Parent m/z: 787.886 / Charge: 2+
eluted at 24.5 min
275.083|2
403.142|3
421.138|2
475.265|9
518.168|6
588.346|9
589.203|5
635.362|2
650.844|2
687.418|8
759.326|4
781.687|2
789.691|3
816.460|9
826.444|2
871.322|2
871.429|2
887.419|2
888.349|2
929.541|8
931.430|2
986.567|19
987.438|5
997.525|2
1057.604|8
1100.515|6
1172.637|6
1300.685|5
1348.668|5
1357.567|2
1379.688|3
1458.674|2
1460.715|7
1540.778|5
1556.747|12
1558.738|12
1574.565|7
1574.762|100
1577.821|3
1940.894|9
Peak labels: 275.08 = b2, 403.14 = b3, 475.27 = y5, 518.17 = b4, 588.35 = y6, 589.20 = b5, 650.84 = y13^2+, 687.42 = y7, 816.46 = y8, 871.32 = b8-NH3, 888.35 = b8, 929.54 = y9, 986.57 = y10, 987.44 = b9, 1057.60 = y11, 1100.52 = b10, 1172.64 = y12, 1300.69 = y13, 1460.72 = y14, 1574.76 = parent
Interpretation: NC(+57.02)QDAGLEVIGTAAR, very strong
Chemical formula: C63H107N21O24S
Share of listed intensity explained: 73%
Backbone bonds with an ion: 10 of 14
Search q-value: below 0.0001

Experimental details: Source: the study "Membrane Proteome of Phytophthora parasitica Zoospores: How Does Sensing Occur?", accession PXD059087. Species: Phytophthora nicotianae. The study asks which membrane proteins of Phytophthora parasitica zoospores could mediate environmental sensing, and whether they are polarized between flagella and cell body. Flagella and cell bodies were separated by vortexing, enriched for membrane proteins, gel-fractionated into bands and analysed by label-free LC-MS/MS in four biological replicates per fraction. Flagella and cell bodies separated, membrane proteins enriched (Mem-PER kit), SDS-PAGE gel bands trypsin-digested, C18 desalted; nanoElute C18 Aurora column, timsTOF Pro, positive DDA-PASEF, PEAKS label-free quantification. Sample conditions: material: zoospore flagella membrane fraction; time: zoospore stage; medium: V8 liquid medium, then 2% water agar for 7 days, zoospores released in water; extract: membrane-enriched (Mem-PER), SDS-PAGE gel band in-gel tryptic digest. Enzymatic digestion was performed using trypsin. Instrument for these spectra: timsTOF Pro.